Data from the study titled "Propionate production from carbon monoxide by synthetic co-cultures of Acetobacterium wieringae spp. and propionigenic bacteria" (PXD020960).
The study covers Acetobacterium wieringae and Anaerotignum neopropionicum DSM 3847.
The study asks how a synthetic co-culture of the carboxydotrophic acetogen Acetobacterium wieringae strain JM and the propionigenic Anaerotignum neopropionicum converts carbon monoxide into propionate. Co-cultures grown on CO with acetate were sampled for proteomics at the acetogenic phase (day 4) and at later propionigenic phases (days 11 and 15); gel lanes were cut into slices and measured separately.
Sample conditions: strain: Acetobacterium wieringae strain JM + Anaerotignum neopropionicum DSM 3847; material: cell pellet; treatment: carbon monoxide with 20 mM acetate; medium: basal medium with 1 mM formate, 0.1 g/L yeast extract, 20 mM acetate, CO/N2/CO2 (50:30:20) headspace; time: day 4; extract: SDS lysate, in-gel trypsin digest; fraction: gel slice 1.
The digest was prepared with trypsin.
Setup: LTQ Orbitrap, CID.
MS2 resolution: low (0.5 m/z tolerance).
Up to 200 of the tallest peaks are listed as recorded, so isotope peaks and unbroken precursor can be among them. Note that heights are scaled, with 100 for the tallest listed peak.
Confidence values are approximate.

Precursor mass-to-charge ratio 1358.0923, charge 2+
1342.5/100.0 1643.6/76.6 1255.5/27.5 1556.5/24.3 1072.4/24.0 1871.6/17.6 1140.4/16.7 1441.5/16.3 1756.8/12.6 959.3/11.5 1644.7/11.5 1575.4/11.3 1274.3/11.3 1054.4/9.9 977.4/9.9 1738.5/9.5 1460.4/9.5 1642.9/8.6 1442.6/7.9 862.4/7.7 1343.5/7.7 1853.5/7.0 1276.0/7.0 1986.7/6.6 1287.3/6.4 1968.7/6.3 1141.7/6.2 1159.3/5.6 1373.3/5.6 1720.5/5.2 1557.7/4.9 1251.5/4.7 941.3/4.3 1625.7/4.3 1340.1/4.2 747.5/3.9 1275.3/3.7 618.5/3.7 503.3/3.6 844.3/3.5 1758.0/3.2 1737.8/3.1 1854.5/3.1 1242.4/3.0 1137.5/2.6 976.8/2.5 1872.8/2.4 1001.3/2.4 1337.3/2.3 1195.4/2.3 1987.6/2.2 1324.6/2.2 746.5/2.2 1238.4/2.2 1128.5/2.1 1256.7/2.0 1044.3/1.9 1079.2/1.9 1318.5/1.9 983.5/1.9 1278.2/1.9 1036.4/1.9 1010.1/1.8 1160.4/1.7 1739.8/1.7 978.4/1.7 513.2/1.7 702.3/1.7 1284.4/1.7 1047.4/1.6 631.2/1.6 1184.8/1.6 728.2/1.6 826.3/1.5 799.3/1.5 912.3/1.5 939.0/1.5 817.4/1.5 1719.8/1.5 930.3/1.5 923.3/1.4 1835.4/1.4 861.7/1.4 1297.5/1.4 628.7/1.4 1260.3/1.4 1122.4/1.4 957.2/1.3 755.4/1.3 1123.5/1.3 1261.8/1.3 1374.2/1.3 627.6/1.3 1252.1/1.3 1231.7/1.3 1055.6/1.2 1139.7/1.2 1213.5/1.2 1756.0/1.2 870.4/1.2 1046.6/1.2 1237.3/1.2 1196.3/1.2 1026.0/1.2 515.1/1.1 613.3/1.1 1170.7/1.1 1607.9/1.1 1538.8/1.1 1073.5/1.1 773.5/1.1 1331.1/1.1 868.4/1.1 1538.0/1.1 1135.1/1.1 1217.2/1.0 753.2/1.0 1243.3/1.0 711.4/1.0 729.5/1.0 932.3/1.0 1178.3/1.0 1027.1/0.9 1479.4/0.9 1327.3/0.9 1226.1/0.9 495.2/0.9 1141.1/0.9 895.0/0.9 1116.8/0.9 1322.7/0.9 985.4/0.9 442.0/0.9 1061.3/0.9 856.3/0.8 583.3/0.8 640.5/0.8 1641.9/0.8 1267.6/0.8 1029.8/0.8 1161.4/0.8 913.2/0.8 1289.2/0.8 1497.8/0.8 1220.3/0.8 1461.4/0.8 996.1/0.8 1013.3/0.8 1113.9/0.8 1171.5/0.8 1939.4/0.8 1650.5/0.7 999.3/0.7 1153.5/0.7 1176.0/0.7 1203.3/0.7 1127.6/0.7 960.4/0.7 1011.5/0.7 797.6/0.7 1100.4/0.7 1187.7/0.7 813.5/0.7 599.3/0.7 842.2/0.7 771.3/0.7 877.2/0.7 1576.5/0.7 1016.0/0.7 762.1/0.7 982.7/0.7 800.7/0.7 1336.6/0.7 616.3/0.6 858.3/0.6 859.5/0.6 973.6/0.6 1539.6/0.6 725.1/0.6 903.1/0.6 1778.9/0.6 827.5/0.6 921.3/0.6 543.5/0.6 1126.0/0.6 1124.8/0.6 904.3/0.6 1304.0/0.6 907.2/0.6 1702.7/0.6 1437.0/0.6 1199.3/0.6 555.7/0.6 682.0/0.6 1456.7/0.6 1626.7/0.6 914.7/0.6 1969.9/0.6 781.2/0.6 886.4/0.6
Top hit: AAALDADTDDISDVSDYDDEDGVTVK, 99%
Error: +4.9 ppm
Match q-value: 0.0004
Protein: Copper amine oxidase-like N-terminal domain-containing protein (CLNEO_01590, A0A136WHZ4)
Residues: 633-658
Observed mass: 2714.170 Da
Specificity: one end was not made by the enzyme
Assigned peaks: {"1342.5": "y12", "1643.6": "y15", "1255.5": "y11", "1556.5": "y14", "1072.4": "b11", "1871.6": "y17", "1140.4": "y10", "1441.5": "y13", "1756.8": "y16", "959.3": "b10", "1644.7": "y15 iso1", "1575.4": "b16", "1274.3": "b13", "1054.4": "b11-H2O", "977.4": "y9", "1738.5": "b17", "1460.4": "b15", "862.4": "y8", "1343.5": "y12 iso1", "1986.7": "y18", "1159.3": "b12", "1720.5": "b17-H2O", "1251.5": "y23++", "941.3": "b10-H2O", "1625.7": "y15-H2O", "747.5": "y7", "1275.3": "b13 iso1", "503.3": "y5", "1137.5": "y21++", "1987.6": "y18 iso1", "1324.6": "y12-H2O", "1238.4": "y11-NH3", "1128.5": "y21-H2O++", "1160.4": "b12 iso1", "978.4": "y9 iso1", "1073.5": "b11 iso1", "1461.4": "b15 iso1", "960.4": "b10 iso1", "1576.5": "b16 iso1", "1626.7": "y15-H2O iso1"}